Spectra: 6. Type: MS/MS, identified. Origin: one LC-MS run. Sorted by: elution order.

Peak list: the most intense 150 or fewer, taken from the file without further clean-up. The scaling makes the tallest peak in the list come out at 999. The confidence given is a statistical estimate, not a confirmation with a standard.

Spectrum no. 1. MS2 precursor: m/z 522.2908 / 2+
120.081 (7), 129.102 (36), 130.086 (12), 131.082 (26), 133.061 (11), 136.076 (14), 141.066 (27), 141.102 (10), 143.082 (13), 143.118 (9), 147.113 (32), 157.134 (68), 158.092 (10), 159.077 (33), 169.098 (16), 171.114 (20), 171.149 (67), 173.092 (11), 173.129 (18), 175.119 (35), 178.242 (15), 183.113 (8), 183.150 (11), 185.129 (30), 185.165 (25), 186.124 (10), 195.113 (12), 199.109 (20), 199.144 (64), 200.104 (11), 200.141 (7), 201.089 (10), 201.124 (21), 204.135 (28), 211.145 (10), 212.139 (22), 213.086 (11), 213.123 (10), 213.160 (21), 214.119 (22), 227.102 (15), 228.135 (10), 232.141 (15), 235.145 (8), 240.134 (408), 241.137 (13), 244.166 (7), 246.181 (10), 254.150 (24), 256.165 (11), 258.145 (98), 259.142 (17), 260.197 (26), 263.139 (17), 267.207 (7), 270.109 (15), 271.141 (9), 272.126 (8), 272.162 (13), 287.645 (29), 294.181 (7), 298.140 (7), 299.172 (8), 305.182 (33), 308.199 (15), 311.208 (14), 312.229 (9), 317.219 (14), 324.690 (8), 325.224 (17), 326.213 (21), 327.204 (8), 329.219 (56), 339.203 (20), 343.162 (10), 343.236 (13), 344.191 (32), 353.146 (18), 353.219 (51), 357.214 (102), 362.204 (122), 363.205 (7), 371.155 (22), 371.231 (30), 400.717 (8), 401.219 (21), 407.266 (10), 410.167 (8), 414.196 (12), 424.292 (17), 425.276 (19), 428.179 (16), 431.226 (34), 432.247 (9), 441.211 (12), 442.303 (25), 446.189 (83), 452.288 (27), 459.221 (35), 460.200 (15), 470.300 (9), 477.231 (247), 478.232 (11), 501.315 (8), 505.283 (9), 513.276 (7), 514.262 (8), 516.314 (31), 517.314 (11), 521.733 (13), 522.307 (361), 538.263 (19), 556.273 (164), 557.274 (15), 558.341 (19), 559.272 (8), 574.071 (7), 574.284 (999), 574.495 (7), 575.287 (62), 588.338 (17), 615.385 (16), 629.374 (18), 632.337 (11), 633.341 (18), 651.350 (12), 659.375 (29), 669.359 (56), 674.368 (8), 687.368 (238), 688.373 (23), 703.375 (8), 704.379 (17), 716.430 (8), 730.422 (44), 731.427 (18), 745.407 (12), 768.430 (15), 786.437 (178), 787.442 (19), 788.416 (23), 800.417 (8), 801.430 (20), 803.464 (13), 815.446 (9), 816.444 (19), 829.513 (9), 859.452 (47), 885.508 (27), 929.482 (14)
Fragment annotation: 129.102 [y1-H2O], 130.086 [y1-NH3], 147.113 [y1], 157.134 [a2], 185.129 [b2], 246.181 [y2], 256.165 [b3], 317.219 [y3], 432.247 [y4], 588.338 [y6], 659.375 [y7], 788.416 [y8], 859.452 [y9]
Shortlist:
#1 ALAEAGVDAVK | 0.90
PTMs: none
Error: +1.1 ppm
Stretches of unproven order: A1-L2, G6-V7

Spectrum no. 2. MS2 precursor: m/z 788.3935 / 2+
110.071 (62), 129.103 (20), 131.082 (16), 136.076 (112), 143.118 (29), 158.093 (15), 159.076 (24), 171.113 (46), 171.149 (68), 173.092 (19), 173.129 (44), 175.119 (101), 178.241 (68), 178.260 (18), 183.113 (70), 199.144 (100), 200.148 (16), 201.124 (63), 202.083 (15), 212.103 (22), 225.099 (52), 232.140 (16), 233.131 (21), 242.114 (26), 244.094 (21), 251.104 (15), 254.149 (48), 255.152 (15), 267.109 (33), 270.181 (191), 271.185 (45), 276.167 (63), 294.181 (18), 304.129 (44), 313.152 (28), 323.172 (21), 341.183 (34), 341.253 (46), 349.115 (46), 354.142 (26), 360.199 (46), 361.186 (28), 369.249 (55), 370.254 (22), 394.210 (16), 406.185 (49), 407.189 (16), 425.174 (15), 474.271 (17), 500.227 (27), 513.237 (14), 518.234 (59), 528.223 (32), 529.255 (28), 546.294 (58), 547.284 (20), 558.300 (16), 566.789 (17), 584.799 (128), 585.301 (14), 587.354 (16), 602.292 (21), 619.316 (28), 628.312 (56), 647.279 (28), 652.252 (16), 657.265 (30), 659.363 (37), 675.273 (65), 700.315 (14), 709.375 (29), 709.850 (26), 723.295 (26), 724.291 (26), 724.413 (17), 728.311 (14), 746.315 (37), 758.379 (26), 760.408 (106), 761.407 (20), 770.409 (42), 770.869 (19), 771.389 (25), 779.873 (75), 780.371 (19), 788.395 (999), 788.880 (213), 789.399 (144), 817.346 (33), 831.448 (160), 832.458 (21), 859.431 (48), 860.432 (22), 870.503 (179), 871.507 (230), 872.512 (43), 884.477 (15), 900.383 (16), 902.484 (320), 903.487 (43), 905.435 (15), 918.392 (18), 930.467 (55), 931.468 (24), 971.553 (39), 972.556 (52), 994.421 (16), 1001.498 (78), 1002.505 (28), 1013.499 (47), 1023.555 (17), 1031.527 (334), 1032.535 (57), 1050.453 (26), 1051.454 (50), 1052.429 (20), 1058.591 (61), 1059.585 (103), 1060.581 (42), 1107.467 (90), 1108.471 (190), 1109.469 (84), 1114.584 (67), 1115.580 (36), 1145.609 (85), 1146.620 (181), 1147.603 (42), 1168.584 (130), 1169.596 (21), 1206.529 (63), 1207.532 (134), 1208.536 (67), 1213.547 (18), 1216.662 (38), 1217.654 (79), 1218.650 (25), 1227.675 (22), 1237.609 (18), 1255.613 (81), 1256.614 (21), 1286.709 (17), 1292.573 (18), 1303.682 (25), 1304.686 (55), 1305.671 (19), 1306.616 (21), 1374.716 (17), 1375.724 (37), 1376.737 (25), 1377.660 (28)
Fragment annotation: 158.093 [y1-NH3], 175.119 [y1], 202.083 [b2], 276.167 [y2], 349.115 [b3], 602.292 [y5], 628.312 [b6-H2O], 758.379 [y7], 779.873 [p-NH3 2+], 780.371 [p-NH3 2+ M+1], 788.395 [p 2+], 859.431 [y8], 860.432 [y8 M+1], 930.467 [y9], 931.468 [y9 M+1], 1001.498 [y10], 1002.505 [y10 M+1], 1114.584 [y11], 1115.580 [y11 M+1], 1168.584 [b12-NH3], 1227.675 [y12], 1374.716 [y13]
Shortlist:
#1 SNM[Oxidation]ILAATGVNPDTR | 0.90
PTMs: oxidation on M3
Error: +0.1 ppm
Taxon: Moorella thermoacetica
Stretches of unproven order: S1-N2, G9-V10, N11-D13
Likely interfering peptide: VVAVVGGGNVAMDC[Carbamidomethyl]AR (2+), giving 199.144 [b2], 270.181 [b3], 369.249 [b4], 406.185 [y3], 652.252 [y5], 723.295 [y6], 1107.467 [y11], 1169.596 [b13], 1206.529 [y12]

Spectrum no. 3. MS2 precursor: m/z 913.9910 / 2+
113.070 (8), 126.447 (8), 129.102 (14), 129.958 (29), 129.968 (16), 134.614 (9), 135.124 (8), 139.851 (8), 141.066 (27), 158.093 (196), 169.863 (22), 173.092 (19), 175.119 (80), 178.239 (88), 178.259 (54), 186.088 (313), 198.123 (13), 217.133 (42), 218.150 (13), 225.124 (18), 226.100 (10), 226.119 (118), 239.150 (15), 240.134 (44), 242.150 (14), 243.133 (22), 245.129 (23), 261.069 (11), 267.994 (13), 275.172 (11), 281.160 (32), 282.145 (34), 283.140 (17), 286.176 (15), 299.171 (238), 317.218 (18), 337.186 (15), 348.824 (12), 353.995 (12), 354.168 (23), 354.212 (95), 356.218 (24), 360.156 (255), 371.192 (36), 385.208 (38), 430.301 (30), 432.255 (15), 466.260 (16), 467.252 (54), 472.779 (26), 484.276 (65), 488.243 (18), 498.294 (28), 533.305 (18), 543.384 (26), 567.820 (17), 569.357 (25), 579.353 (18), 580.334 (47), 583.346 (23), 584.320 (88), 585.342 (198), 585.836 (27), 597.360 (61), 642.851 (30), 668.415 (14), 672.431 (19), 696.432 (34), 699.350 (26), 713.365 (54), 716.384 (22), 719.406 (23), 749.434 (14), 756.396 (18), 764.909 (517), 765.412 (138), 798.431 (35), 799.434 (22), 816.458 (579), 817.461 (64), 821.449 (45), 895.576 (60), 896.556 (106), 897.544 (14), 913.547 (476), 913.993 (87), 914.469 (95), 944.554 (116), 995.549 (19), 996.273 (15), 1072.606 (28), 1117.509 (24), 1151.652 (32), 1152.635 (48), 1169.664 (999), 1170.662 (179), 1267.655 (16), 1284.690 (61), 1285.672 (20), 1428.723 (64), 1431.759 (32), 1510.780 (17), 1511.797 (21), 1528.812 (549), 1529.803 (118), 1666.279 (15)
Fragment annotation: 158.093 [a2], 175.119 [y1], 186.088 [b2], 198.123 [int(PQ-CO)], 217.133 [int(PF-CO)], 226.119 [int(PQ)], 245.129 [int(PF)], 281.160 [b3-H2O], 282.145 [b3-NH3], 299.171 [b3], 354.212 [int(PQK)], 360.156 [int(PFD)], 385.208 [int(PSVT)], 432.255 [y4], 472.779 [y9 2+], 533.305 [y5], 642.851 [y12 2+], 713.365 [int(PFDPQK)], 716.384 [y13 2+], 719.406 [y7], 756.396 [y14-NH3 2+], 764.909 [y14 2+], 765.412 [y14 2+ M+1], 816.458 [y8], 817.461 [y8 M+1], 821.449 [y15 2+], 913.993 [p 2+], 944.554 [y9], 1072.606 [y10], 1151.652 [y11-H2O], 1152.635 [y11-NH3], 1169.664 [y11], 1170.662 [y11 M+1], 1267.655 [y12-NH3], 1284.690 [y12], 1431.759 [y13], 1511.797 [y14-NH3], 1528.812 [y14], 1529.803 [y14 M+1]
Shortlist:
#1 NAIPFDPQKPSVTSGIR | 0.99
PTMs: none
Error: -0.7 ppm
Taxon: Moorella thermoacetica
Stretches of unproven order: N1-A2, S11-V12, S14-I16

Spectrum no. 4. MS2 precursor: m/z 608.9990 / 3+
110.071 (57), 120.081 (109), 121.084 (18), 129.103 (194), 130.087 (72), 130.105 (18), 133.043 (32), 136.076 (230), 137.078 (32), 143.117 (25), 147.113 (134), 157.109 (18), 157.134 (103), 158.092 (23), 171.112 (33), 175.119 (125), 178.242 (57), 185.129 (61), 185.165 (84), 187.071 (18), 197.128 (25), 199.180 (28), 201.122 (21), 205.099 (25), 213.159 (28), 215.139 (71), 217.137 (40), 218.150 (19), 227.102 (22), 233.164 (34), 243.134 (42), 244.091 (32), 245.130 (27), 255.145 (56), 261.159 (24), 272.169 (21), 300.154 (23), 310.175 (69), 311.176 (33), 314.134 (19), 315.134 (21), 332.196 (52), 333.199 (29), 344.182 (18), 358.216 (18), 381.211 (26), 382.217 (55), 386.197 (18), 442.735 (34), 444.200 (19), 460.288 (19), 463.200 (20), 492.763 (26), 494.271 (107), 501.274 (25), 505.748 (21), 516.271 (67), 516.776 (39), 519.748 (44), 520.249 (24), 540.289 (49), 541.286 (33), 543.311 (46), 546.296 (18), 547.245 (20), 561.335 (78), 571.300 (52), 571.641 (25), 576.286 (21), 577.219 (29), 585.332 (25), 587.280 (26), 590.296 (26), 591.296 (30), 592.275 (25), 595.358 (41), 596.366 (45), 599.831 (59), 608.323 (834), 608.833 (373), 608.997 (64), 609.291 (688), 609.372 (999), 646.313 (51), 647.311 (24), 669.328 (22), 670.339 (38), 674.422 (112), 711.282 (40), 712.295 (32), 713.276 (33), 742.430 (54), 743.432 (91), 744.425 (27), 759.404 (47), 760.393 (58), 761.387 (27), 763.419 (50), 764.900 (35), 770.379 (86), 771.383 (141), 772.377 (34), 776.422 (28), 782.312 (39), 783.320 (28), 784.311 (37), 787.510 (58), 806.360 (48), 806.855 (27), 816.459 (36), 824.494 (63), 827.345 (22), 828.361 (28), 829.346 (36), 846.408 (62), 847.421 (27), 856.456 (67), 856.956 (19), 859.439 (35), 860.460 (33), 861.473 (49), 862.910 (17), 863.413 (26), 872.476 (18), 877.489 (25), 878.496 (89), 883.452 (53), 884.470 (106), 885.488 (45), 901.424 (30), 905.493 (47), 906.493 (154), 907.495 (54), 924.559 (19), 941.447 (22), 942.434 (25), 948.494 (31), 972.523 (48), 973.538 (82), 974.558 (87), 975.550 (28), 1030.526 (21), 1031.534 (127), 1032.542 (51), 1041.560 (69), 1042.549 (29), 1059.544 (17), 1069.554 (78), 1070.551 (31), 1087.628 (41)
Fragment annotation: 110.071 [imm(H)], 143.117 [a2], 157.109 [y1-H2O], 158.092 [y1-NH3], 171.112 [b2], 175.119 [y1], 272.169 [y5-H2O 2+], 300.154 [b3], 460.288 [y4], 519.748 [b10 2+], 520.249 [b10 2+ M+1], 561.335 [y5], 571.300 [y16 3+], 576.286 [b11 2+], 608.997 [p 3+], 674.422 [y6], 763.419 [y14 2+], 787.510 [y7], 856.456 [y16 2+], 856.956 [y16 2+ M+1], 901.424 [b9], 924.559 [y8]
Shortlist:
#1 IGEGKEDATHLITLATR | 0.90
PTMs: none
Error: +0.6 ppm
Stretches of unproven order: G4-T9, L14-T16

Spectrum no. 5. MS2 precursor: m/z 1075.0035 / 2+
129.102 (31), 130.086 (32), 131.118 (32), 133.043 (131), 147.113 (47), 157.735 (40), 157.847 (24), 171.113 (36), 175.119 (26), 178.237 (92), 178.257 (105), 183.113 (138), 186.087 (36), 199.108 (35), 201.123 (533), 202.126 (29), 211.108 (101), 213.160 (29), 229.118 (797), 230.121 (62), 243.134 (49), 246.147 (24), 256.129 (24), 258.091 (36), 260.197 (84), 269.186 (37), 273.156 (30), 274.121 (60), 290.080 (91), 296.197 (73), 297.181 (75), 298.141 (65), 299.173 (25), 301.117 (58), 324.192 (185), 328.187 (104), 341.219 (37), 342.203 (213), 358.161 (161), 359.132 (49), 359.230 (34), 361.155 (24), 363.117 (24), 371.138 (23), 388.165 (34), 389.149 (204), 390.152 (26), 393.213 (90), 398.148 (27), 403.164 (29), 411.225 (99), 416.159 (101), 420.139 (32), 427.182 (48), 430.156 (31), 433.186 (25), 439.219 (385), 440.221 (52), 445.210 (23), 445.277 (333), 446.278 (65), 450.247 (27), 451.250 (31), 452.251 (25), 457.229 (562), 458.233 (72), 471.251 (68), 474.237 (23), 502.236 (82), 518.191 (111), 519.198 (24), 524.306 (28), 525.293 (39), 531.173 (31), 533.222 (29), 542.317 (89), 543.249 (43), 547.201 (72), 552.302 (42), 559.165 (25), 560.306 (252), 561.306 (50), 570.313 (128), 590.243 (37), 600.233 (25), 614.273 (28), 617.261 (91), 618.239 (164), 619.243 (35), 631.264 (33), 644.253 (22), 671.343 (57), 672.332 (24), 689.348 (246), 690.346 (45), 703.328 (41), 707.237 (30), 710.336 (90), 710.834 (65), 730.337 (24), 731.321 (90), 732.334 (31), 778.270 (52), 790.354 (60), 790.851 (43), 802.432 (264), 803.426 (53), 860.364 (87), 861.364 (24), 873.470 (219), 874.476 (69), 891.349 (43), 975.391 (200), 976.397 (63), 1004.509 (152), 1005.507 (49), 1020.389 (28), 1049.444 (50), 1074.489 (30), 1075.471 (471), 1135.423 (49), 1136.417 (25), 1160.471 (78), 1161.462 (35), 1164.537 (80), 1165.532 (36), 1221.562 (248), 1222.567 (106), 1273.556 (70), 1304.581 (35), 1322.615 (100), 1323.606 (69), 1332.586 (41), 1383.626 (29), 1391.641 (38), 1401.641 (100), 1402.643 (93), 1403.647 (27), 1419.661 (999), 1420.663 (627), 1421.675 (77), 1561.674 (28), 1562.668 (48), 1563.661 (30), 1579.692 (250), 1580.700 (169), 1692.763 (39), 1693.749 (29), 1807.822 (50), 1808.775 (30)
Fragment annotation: 129.102 [y1-H2O], 130.086 [y1-NH3], 133.043 [imm(C(cam))], 147.113 [y1], 171.113 [int(PT-CO)], 186.087 [int(GQ)], 199.108 [int(PT)], 201.123 [a2], 202.126 [a2 M+1], 211.108 [b2-H2O], 213.160 [int(VI)], 229.118 [b2], 230.121 [b2 M+1], 243.134 [int(LE)], 256.129 [int(PTG)], 258.091 [int(C[Carbamidomethyl]P)], 260.197 [y2], 274.121 [int(LC[Carbamidomethyl])], 299.173 [int(GQL)], 301.117 [int(DGQ)], 324.192 [b3-H2O], 328.187 [int(VID)], 342.203 [b3], 358.161 [int(LED)], 363.117 [int(C[Carbamidomethyl]MA)], 389.149 [int(DLC[Carbamidomethyl])], 390.152 [int(DLC[Carbamidomethyl]) M+1], 416.159 [int(C[Carbamidomethyl]PTG)], 420.139 [int(GC[Carbamidomethyl]MA)], 430.156 [int(EDGQ)], 439.219 [b4-H2O], 440.221 [b4-H2O M+1], 445.210 [int(MALE)], 445.277 [y4], 446.278 [y4 M+1], 457.229 [b4], 458.233 [b4 M+1], 502.236 [int(IDLC[Carbamidomethyl])], 542.317 [a5], 547.201 [int(PTGC[Carbamidomethyl]M)], 552.302 [b5-H2O], 560.306 [y5], 561.306 [y5 M+1], 570.313 [b5], 618.239 [int(PTGC[Carbamidomethyl]MA)], 619.243 [int(PTGC[Carbamidomethyl]MA) M+1], 671.343 [y6-H2O], 689.348 [y6], 690.346 [y6 M+1], 710.336 [y13 2+], 710.834 [y13 2+ M+1], 790.354 [y14 2+], 790.851 [y14 2+ M+1], 802.432 [y7], 873.470 [y8], 874.476 [y8 M+1], 1004.509 [y9], 1005.507 [y9 M+1], 1164.537 [y10], 1165.532 [y10 M+1], 1221.562 [y11], 1222.567 [y11 M+1], 1322.615 [y12], 1401.641 [y13-H2O], 1402.643 [y13-H2O M+1], 1403.647 [y13-H2O M+2], 1419.661 [y13], 1420.663 [y13 M+1], 1421.675 [y13 M+2], 1561.674 [y14-H2O], 1562.668 [y14-NH3], 1563.661 [y14-NH3 M+1], 1579.692 [y14], 1580.700 [y14 M+1], 1692.763 [y15]
Shortlist:
#1 EVIDLC[Carbamidomethyl]PTGC[Carbamidomethyl]MALEDGQLK | 0.99
PTMs: carbamidomethylation on C6 and carbamidomethylation on C10
Error: +1.1 ppm
Stretches of unproven order: E1-V2, G16-Q17

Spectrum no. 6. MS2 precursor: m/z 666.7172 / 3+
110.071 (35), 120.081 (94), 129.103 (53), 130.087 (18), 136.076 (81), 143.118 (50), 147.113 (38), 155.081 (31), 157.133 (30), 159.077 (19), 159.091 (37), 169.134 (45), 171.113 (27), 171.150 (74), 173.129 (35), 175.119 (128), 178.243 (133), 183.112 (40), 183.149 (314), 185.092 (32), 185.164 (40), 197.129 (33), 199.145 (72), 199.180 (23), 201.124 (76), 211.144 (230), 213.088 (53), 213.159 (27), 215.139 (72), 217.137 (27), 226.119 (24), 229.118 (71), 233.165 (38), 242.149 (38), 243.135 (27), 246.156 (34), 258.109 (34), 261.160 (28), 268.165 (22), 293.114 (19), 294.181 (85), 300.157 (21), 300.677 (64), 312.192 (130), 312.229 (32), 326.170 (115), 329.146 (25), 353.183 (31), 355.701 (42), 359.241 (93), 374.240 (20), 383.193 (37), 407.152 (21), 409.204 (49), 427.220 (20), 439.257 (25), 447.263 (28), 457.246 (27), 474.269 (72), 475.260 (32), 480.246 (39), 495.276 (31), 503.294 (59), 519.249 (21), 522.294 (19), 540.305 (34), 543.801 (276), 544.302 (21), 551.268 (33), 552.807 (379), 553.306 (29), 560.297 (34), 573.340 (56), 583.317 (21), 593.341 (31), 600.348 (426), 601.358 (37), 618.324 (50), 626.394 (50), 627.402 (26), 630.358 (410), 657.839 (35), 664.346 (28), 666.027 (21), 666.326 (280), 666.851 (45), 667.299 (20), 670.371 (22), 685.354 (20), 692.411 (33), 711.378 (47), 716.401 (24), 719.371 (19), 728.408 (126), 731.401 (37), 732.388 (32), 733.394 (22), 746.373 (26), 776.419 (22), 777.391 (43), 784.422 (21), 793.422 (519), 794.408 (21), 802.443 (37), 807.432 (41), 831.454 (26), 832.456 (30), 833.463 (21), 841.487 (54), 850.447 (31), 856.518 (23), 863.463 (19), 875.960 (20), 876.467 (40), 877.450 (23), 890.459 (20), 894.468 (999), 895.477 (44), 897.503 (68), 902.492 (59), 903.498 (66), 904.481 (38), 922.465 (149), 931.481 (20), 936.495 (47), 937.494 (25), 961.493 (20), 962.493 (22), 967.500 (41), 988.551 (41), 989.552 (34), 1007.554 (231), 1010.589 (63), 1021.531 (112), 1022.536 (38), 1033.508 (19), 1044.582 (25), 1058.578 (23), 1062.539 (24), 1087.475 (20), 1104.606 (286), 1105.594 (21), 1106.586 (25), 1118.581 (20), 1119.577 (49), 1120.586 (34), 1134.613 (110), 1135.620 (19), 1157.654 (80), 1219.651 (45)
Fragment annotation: 120.081 [imm(F)], 175.119 [y1], 211.144 [b2-NH3], 300.677 [y6 2+], 326.170 [b3-NH3], 355.701 [y7-H2O 2+], 503.294 [y5], 583.317 [y6-NH3], 600.348 [y6], 670.371 [b6], 711.378 [y7-NH3], 728.408 [y7], 784.422 [b8], 841.487 [y8], 897.503 [b9], 988.551 [y9], 989.552 [y9 M+1], 1010.589 [b10], 1157.654 [b11]
Shortlist:
#1 VKDVLDGGLLFIQPGATVR | 0.90
PTMs: none
Error: -0.6 ppm
Stretches of unproven order: V1-D6, G15-V18
Likely interfering peptide: IDPLTYGVDALR (2+), giving 229.118 [b2], 359.241 [y3], 439.257 [b4], 474.269 [y4], 540.305 [b5], 630.358 [y6], 793.422 [y7], 894.468 [y8], 1007.554 [y9], 1104.606 [y10]

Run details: In terms of species, the sample is from Moorella thermoacetica ATCC 39073. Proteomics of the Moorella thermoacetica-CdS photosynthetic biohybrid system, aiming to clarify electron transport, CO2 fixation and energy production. Conditions of this sample: strain: ATCC 39073. The digest was prepared with trypsin. The spectra come from Orbitrap Fusion Lumos, and fragmentation was by HCD.